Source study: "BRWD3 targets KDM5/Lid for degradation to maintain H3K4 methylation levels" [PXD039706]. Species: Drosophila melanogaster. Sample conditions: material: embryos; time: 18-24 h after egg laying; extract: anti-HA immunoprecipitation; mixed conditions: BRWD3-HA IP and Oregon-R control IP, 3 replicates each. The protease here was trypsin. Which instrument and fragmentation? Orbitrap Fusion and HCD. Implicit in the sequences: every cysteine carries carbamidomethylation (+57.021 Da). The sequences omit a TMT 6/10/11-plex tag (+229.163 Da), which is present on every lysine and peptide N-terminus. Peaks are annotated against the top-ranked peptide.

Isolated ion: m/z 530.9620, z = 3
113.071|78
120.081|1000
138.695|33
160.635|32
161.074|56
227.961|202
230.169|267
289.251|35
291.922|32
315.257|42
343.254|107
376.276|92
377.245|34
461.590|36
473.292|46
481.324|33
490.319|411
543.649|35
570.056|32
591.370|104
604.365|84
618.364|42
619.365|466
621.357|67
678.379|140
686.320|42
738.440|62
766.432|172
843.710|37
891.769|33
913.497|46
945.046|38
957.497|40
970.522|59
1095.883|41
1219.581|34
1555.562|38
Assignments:
ion	m/z
immonium F	120.08
cleaved tag	230.17
a1	315.26
b1	343.25
y1	376.28
y2-NH3	473.29
b2	490.32
a3	591.37
b3	619.37
y3	621.36
y4	678.38
a4	738.44
b4	766.43
b5	913.50
b6	970.52
Top candidate: IFEFFGMNK
Confidence: 99%
Chemical formula: C71[13C]8H117N13[15N]2O17S
Calculated monoisotopic mass: 1589.8682 Da
Precursor error: -2.5 ppm
Bonds covered: 7 of 8
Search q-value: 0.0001
From protein: Protein disulfide-isomerase (Pdi, P54399)
Stretches of unproven order: M7-N8